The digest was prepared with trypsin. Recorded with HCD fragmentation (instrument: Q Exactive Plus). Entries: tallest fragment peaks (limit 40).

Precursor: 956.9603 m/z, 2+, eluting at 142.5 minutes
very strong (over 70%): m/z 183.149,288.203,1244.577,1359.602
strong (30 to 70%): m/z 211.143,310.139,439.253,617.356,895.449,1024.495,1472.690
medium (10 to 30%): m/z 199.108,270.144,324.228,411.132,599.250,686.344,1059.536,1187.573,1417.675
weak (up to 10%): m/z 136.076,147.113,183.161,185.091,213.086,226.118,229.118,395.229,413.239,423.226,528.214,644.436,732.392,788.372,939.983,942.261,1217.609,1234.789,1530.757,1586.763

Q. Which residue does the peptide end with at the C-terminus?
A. Arginine, R.

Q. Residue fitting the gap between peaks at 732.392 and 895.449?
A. The peaks are 163.057 apart, matching tyrosine (Y) with residue mass 163.063.

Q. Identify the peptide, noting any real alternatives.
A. {"ETPILDGYEYDITDLR": "99%"}

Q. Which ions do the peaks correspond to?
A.
- imm Y, 136.076
- internal PI-CO, 183.149
- internal TP, 199.108
- internal PI, 211.143
- b2-H2O, 213.086
- internal LD, 229.118
- y2, 288.203
- b3-H2O, 310.139
- internal PIL, 324.228
- b4-H2O, 423.226
- internal PILD, 439.253
- y5, 617.356
- y6, 732.392
- y7, 895.449
- y8, 1024.495
- y10, 1244.577
- y11, 1359.602
- y12, 1472.690

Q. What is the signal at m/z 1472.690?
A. m/z 1472.690 represents y12, namely the last 12 residues (LDGYEYDITDLR), charge 1+.

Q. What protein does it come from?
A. Astrotactin-1 (Astn1, Q61137), residues 235 to 250.

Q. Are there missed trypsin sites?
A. Count: 0.